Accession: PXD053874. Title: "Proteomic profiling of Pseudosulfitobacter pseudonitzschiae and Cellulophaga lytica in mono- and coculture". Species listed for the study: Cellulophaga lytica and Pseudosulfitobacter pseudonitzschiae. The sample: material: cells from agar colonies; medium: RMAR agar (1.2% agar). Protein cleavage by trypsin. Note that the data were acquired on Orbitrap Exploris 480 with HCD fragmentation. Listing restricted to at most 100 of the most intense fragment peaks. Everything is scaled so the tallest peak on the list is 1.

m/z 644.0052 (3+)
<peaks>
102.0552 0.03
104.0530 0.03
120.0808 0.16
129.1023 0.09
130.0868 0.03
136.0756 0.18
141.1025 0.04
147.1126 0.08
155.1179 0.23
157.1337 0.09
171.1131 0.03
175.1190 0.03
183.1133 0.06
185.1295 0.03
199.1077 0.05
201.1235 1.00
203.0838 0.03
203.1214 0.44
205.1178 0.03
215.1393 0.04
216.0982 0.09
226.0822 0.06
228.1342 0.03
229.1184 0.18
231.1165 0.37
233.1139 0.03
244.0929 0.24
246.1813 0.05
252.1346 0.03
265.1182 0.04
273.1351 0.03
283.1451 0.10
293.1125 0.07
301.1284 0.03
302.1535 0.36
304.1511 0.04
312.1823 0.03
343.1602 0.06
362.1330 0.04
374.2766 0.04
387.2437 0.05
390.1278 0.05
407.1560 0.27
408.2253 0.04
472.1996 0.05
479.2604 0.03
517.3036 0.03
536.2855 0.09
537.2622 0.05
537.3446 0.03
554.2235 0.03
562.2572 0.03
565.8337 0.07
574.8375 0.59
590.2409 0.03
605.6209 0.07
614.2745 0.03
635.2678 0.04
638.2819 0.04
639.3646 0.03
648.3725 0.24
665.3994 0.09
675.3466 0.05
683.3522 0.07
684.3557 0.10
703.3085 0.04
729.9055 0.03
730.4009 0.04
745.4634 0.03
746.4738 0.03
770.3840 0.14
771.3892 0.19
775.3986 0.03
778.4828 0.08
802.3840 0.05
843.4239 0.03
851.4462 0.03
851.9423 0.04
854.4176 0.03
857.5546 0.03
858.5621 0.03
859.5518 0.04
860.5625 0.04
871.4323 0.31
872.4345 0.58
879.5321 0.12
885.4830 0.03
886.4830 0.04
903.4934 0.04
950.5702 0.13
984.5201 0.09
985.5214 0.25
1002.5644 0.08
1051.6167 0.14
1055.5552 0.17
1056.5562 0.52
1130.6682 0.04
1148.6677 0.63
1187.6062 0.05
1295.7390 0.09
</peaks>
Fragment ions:
147.1126,y1 +K
246.1813,y2 +V
374.2766,y3 +K
537.3446,y4 +Y
665.3994,y5 +Q
778.4828,y6 +L
879.5321,y7 +T
950.5702,y8 +A
1051.6167,y9 +T
1148.6677,y10 +P
574.8375,y10(2+)
1295.7390,y11 +F
648.3725,y11(2+)
729.9055,y12(2+) +Y
851.4462,y14(2+) +NE
229.1184,b2 +DL
343.1602,b3 +N
472.1996,b4 +E
635.2678,b5 +Y
129.1023,y1-H2O
130.0868,y1-NH3
517.3036,y9-H2O(2+)
1130.6682,y10-H2O
565.8337,y10-H2O(2+)
639.3646,y11-H2O(2+)
201.1235,a2
407.1560,NEY internal
554.2235,NEYF internal
102.0552,immonium E
120.0808,immonium F
136.0756,immonium Y
730.4009,y12(2+) isotope
851.9423,y14(2+) isotope
Rank 1: DLNEYFPTATLQYKVK (prob. 99%)
Modified residues: none; Elemental formula: C90H136N20O27; Theoretical neutral mass: 1928.9884 Da; Precursor mass error: +2.8 ppm; Protein match: Small ribosomal subunit protein uS9 (rpsI, F0RC29); Protein positions: 32-47; Taxon: Cellulophaga lytica